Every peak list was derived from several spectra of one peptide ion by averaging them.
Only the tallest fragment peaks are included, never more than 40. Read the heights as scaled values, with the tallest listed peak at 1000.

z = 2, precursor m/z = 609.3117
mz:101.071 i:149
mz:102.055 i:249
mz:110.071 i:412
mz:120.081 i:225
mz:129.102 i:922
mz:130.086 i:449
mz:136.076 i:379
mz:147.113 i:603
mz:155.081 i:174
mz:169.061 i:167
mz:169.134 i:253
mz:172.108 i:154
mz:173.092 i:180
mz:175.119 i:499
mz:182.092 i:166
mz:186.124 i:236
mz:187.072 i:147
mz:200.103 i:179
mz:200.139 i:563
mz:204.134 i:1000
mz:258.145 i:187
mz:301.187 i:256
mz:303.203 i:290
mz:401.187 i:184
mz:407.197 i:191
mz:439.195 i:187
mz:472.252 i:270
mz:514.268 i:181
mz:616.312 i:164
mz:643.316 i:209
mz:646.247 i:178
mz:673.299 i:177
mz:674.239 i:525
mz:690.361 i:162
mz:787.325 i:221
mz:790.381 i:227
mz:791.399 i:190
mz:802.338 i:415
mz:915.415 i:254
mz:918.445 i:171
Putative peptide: KP[Dioxidation]DNWEIVGK, probability 0.99
Modifications: dioxidation on P2
Molecular formula: C54H84N14O18
Matched intensity: 47%
Source protein: Glutamate/aspartate import solute-binding protein (gltI, P37902)
Protein positions: 218-227
Ion assignments:
204.13  y2
129.10  y1-H2O
147.11  y1
674.24  int P[Dioxidation]DNWE
130.09  y1-NH3
802.34  b6
303.20  y3
915.42  b7
102.06  Imm-E
186.12  y2-H2O
787.33  int P[Dioxidation]DNWEI
258.15  b2
673.30  b5

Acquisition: Derived from Escherichia coli. The peptide ions were fragmented by HCD.